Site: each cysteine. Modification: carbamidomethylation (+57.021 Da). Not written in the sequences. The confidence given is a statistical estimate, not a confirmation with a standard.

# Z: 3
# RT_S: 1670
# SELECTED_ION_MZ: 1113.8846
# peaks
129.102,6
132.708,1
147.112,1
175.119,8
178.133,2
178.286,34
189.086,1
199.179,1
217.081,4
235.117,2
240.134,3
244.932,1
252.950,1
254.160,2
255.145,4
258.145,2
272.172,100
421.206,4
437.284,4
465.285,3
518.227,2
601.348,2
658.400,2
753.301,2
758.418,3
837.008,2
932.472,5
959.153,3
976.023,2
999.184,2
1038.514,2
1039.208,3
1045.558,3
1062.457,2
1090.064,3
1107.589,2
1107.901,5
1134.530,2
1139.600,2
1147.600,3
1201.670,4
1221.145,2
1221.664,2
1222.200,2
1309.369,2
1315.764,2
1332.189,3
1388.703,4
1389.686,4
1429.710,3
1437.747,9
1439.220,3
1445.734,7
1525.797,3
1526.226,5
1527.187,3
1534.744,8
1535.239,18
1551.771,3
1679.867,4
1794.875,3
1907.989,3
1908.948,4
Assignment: EKYDTDFYVLDKYPLAVRPFYTMPDPR
Probability: 90%
Modified residues: none
Molecular formula: C157H227N35O44S
Backbone bonds with an ion: 8 of 26
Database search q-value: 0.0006
Species: Mus musculus
Observed mass: 3338.632 Da
Order not shown by the fragments: E1-K2, D4-F7, L10-D11, K12-D25
Marked peaks:
175.12 y1
272.17 y2
976.02 y16++
1090.06 y18++
1139.60 y19++
1221.15 y20++
258.15 b2
421.21 b3
1062.46 b8
1534.74 b25++
254.16 y2-H2O
255.15 y2-NH3
240.13 b2-H2O
518.23 b4-H2O
1526.23 b25-NH3++
1107.90 prec-H2O+++
189.09 internal-DT-CO
217.08 internal-DT
1535.24 b25++ 13C

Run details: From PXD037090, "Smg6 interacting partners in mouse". Sampled organism(s): Mus musculus. Recorded for this sample: material: chromatoid body from testis; genotype: Smg6 germ-cell conditional knockout (Ngn3-Cre); extract: DDX4 immunoprecipitation (chromatoid body isolation). The proteins underwent trypsin digestion. The peptide ions were fragmented by HCD; the mass spectrometer was LTQ Orbitrap Elite.